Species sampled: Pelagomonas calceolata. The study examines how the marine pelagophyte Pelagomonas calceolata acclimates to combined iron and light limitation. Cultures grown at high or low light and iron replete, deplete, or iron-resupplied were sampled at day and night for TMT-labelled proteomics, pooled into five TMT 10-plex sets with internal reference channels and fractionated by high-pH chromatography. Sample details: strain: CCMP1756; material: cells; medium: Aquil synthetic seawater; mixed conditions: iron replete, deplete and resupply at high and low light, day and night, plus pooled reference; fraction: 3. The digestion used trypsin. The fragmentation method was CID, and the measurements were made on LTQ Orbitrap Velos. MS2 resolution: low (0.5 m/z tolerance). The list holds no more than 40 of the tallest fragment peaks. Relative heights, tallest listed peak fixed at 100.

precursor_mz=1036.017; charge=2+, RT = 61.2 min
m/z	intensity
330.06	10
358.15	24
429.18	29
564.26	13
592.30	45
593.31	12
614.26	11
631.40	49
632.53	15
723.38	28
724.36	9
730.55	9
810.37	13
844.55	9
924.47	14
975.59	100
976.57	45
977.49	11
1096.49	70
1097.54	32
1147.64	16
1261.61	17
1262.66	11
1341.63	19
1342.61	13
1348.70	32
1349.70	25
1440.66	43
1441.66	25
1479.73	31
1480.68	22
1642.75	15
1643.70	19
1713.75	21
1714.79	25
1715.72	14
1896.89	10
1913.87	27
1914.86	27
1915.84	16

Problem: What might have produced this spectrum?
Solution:
1. [TMT6plex]-QAYMSNGDMNVPIVFR	99%

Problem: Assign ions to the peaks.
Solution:
y8: 975.59
b8: 1096.49
y5: 631.40
b3: 592.30
y8 isotope: 976.57
b11: 1440.66
b8 isotope: 1097.54
y12: 1348.70
y13: 1479.73
b2: 429.18
b4: 723.38
y15 isotope: 1714.79
b11 isotope: 1441.66
y12 isotope: 1349.70
b1: 358.15
y13 isotope: 1480.68
y15: 1713.75
b10: 1341.63
y14 isotope: 1643.70
y11: 1261.61
y10: 1147.64
y14: 1642.75
y5 isotope: 632.53
b6: 924.47
a3: 564.26
b10 isotope: 1342.61
b5: 810.37
b3 isotope: 593.31
y11 isotope: 1262.66
b15: 1896.89
b4 isotope: 724.36
y6: 730.55
y7: 844.55